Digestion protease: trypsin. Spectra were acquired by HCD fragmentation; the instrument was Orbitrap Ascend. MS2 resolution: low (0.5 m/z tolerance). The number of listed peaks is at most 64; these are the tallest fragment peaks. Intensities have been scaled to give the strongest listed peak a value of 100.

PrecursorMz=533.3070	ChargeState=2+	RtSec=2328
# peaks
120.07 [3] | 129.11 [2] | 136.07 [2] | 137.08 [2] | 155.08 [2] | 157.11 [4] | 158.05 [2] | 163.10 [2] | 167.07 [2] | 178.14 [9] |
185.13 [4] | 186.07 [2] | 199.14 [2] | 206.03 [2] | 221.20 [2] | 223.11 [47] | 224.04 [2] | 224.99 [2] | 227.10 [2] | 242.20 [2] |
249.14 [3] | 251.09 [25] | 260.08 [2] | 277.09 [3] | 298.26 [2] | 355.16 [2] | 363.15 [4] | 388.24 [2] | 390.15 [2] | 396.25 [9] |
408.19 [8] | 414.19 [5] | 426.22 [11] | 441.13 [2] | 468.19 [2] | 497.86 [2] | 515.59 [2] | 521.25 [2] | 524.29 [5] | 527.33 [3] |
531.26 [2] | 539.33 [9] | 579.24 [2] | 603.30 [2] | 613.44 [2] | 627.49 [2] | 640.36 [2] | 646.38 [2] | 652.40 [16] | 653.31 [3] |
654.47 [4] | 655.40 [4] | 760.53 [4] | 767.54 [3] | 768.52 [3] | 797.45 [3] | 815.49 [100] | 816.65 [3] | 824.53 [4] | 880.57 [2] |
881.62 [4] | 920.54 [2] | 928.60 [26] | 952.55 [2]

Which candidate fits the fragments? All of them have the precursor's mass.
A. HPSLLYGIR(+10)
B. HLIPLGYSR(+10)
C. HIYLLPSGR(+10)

Which one? C, HIYLLPSGR(+10).

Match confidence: 99%
Peaks accounted for: y1 +R(+10) = 185.13 | y4 +PSG = 426.22 | y5 +L = 539.33 | y6 +L = 652.40 | y7 +Y = 815.49 | y8 +I = 928.60 | b2 +HI = 251.09 | b3 +Y = 414.19 | b4 +L = 527.33 | b5 +L = 640.36 | b7 +PS = 824.53 | b8 +G = 881.62 | y7-18 = 797.45 | b3-18 = 396.25 | a2 = 223.11 | y4-18 or y7^2+ = 408.19 | precursor-18^2+ = 524.29 | Imm-Y = 136.07 | y6 isotope = 653.31 | y7 isotope = 816.65